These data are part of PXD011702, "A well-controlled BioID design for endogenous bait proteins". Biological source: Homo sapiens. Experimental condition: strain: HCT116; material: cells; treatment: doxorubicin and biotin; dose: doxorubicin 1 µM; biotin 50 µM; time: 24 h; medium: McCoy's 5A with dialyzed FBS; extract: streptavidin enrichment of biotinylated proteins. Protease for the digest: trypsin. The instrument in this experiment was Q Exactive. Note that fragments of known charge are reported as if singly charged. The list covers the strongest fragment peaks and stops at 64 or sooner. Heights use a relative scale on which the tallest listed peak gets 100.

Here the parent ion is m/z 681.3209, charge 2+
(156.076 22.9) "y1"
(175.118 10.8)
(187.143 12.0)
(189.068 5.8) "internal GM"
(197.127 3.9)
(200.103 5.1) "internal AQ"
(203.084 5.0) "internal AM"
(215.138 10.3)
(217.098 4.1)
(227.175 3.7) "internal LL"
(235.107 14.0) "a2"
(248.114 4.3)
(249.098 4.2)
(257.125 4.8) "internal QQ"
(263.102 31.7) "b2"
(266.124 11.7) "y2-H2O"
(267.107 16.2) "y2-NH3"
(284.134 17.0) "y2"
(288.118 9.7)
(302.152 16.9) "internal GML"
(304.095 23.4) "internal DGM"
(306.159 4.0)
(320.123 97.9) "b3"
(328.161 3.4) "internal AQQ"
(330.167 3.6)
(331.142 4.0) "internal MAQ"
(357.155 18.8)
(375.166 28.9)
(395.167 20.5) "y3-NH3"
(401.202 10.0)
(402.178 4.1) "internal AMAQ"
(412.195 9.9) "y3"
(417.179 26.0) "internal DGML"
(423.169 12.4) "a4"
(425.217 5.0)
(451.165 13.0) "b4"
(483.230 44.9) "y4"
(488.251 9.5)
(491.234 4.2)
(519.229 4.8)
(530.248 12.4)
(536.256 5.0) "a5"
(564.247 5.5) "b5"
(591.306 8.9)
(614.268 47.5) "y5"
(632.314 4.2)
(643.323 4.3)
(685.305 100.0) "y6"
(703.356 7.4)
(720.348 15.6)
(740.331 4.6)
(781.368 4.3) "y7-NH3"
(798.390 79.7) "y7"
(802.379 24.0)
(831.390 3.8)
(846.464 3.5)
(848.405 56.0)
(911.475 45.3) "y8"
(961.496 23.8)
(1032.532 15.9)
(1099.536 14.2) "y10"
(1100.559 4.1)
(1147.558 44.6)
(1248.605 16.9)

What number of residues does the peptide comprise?
12 residues long.

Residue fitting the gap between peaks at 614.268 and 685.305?
Spacing 71.037 -> alanine (A), residue mass 71.037.

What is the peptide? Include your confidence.
FDGMLLAMAQQH [99%]